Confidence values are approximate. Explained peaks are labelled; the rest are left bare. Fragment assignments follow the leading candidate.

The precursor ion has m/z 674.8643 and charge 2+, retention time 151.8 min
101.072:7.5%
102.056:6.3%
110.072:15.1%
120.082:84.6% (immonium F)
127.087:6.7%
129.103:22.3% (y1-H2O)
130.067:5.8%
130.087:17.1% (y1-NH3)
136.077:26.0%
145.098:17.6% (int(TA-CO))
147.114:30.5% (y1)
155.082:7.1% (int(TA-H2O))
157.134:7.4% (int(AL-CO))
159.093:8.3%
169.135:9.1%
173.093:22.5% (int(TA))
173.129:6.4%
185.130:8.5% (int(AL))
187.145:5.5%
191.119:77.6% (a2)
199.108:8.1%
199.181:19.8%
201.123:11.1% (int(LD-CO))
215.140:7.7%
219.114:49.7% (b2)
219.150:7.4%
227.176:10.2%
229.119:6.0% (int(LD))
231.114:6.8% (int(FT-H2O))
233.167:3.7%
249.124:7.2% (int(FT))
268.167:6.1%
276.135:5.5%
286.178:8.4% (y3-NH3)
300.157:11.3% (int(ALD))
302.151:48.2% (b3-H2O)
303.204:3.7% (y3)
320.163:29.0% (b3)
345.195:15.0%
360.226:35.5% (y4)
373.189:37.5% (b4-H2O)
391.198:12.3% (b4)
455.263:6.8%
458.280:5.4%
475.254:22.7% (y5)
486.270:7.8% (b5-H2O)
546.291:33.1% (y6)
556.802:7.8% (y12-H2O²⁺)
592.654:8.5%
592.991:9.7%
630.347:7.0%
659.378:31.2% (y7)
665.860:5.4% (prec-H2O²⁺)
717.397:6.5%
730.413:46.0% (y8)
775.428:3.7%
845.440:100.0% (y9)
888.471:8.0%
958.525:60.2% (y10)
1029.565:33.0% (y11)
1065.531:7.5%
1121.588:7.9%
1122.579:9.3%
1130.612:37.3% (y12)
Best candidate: AFTALDALADGGVK
ID confidence: almost certain, 99%
Next best: n/a
Bond coverage: 11 of 13
Protein match: Pyrroline-5-carboxylate reductase 1, mitochondrial (PYCR1, P32322)
Protein's organism: Homo sapiens
Neutral mass: 1347.714 Da
Order taken from the database: A1-F2, G12-V13

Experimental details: Taxon: Homo sapiens. Sample details: method: Q Exactive, LC-MS/MS. Fragmentation technique: HCD.